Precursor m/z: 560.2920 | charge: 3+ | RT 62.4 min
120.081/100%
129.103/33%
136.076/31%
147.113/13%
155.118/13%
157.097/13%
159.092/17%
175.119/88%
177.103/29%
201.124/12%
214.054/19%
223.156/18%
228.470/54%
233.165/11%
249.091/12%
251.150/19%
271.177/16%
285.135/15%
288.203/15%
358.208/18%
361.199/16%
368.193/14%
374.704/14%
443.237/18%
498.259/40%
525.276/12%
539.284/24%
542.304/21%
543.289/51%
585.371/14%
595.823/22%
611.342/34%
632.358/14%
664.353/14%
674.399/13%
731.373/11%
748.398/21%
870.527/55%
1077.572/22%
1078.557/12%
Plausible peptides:
1. GFFHISELHIHWR, 99%
Modifications: none
Elemental formula: C81H111N23O17
Bonds covered: 8 of 12
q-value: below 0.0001
Source protein: Zinc finger protein 664 (ZNF664, Q8N3J9)
Location: 39-51
Organism: Homo sapiens
Annotation: {"immonium F": 120.081, "immonium W": 159.092, "y1": 175.119, "a2": 177.103, "internal-IS": 201.124, "internal-HI-CO": 223.156, "internal-HI": 251.150, "internal-FH": 285.135, "y2": 361.199, "y5++": 374.704, "y10+++": 443.237, "y3": 498.259, "y8++": 539.284, "y9++": 595.823, "y4": 611.342, "y10++": 664.353, "y5-NH3": 731.373, "y5": 748.398}

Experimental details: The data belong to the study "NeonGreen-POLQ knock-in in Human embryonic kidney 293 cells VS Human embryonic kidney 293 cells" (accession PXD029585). The sample comes from Homo sapiens. Cleaved with trypsin. Spectra were recorded on Orbitrap Exploris 480 using HCD fragmentation.